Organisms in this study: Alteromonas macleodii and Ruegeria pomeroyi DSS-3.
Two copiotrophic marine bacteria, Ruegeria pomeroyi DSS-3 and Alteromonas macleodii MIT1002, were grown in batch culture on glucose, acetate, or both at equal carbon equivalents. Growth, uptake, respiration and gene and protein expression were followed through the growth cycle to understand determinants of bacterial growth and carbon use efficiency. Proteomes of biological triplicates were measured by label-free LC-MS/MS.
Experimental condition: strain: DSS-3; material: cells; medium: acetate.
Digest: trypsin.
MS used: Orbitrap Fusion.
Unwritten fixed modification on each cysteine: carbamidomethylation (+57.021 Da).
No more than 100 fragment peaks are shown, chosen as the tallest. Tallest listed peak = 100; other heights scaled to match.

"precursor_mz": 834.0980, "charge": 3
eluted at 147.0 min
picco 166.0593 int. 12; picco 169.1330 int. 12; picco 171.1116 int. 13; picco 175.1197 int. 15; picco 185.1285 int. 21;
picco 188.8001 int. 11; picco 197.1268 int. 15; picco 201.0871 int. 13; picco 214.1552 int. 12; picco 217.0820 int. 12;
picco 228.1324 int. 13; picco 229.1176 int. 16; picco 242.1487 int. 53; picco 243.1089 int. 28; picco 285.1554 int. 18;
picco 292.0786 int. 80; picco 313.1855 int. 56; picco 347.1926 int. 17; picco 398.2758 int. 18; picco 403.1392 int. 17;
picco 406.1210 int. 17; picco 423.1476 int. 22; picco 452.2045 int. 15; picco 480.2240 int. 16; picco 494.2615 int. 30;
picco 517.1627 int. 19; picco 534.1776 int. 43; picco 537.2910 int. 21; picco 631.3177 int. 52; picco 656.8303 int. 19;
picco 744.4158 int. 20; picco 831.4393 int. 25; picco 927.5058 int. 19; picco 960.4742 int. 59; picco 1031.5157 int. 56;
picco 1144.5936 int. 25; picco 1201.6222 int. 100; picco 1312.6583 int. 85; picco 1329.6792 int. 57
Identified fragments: {"internal GL": 171.1116, "internal IA": 185.1285, "internal AE": 201.0871, "internal QI-CO": 214.1552, "internal ES": 217.0820, "internal VQ": 228.1324, "internal QI": 242.1487, "internal NQ": 243.1089, "internal VQG": 285.1554, "b2": 292.0786, "internal QIA": 313.1855, "y3": 347.1926, "internal CNQ": 403.1392, "b3": 406.1210, "y4": 494.2615, "b4": 534.1776, "y5": 631.3177, "y12-NH3^2": 656.8303, "y7": 831.4393, "y18^2": 927.5058, "y8": 960.4742, "y9": 1031.5157, "y10": 1144.5936, "y11": 1201.6222, "y12-NH3": 1312.6583, "y12": 1329.6792}
Proposed peptide: MCNQIAIAGLVQGLAESLHFAEK [90%]
Modified residues: only the fixed ones
Monoisotopic mass: 2499.2614 Da
Precursor error: +4.3 ppm
Explained intensity: 81%
Bond coverage: 13 of 22
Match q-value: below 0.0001
Precursor neutral mass: 2499.272 Da